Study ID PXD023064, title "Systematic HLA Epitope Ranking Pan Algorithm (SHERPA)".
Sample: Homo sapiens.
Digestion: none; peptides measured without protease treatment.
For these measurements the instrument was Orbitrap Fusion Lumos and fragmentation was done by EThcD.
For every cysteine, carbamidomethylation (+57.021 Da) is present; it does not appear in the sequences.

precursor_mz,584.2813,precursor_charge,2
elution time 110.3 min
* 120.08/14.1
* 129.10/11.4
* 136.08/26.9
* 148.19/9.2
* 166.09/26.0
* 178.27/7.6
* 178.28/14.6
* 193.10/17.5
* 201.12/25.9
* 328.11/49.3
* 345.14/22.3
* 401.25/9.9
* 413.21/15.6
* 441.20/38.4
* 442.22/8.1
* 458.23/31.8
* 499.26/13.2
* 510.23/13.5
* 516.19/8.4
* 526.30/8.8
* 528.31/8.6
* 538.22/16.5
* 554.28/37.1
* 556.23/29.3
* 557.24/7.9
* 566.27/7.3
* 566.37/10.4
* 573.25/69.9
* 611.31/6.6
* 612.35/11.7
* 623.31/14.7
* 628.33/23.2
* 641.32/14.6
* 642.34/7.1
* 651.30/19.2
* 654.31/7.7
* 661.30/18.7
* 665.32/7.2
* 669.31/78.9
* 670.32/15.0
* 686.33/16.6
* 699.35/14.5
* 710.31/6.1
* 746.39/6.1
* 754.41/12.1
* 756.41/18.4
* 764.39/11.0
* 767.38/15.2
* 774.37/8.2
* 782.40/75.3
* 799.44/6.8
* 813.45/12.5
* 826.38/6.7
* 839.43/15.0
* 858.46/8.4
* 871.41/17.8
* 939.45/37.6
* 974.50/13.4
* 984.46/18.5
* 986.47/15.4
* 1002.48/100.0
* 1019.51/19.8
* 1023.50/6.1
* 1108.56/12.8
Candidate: DLPDDLIGYF
How sure: firm, 99%
Elemental formula: C55H78N10O18
Calculated monoisotopic mass: 1166.5496 Da
Error: -1.3 ppm
Intensity explained: 61%
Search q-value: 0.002
Protein: Sorting nexin-17 (SNX17, Q15036)
Residues: 151-160
Ion assignments: y1+ 166.09, y4+ 499.26, y5+ 612.35, y8+ 939.45, z7+ 826.38, b4+ 441.20, b5+ 556.23, b6+ 669.31, b7+ 782.40, b9+ 1002.48, c4+ 458.23, c5+ 573.25, c6+ 686.33, c9+ 1019.51, b6-H2O+ 651.30, b7-H2O+ 764.39, a2+ 201.12, a4+ 413.21, a6+ 641.32, int. PDD 328.11, int. PDDLI 554.28, immonium F 120.08, immonium Y 136.08